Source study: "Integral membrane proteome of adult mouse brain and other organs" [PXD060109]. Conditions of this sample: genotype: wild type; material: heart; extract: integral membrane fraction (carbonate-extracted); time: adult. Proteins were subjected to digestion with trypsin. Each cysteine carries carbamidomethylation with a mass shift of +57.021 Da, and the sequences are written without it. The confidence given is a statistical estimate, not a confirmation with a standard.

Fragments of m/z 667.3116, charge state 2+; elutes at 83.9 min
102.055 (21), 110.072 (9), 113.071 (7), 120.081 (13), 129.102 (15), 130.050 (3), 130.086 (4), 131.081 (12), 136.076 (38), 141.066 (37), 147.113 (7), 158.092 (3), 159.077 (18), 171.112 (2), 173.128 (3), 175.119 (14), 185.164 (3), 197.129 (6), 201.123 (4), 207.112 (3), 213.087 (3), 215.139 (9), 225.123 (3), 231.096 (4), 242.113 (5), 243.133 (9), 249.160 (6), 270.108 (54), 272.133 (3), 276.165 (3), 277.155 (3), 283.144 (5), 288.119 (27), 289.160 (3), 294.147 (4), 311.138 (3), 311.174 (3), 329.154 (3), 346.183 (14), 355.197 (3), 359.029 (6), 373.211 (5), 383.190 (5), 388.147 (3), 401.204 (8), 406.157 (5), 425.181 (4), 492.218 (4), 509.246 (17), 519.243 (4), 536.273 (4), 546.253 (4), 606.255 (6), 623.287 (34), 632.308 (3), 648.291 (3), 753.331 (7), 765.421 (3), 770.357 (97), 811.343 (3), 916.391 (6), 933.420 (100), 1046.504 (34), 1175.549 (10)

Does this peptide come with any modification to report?
No modification to report.

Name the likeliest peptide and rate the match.
GTELYFNYGNR (confident)

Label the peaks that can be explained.
933.420 -> y7 | 770.357 -> y6 | 270.108 -> b3-H2O | 136.076 -> imm Y | 141.066 -> b2-H2O | 1046.504 -> y8 | 623.287 -> y5 | 288.119 -> b3 | 102.055 -> imm E | 159.077 -> b2 | 509.246 -> y4 | 175.119 -> y1 | 346.183 -> y3 | 120.081 -> imm F | 131.081 -> a2 | 1175.549 -> y9 | 243.133 -> int. EL | 215.139 -> int. EL-CO | 401.204 -> b4 | 753.331 -> y6-NH3 | 249.160 -> int. LY-CO | 916.391 -> y7-NH3 | 283.144 -> int. YF-CO | 373.211 -> a4 | 383.190 -> b4-H2O | 425.181 -> int. YFN | 492.218 -> y4-NH3 | 546.253 -> b5-H2O | 231.096 -> int. TE | 329.154 -> y3-NH3 | 289.160 -> y2 | 277.155 -> int. LY | 158.092 -> y1-NH3 | 213.087 -> int. TE-H2O | 272.133 -> y2-NH3 | 311.138 -> int. YF | 225.123 -> int. EL-H2O

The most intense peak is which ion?
Identity of m/z 933.420: y7 - the last 7 residues (YFNYGNR), charge 1+.

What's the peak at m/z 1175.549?
That peak, m/z 1175.549, is y9: the last 9 residues (ELYFNYGNR), charge 1+.

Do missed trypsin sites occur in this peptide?
It has none.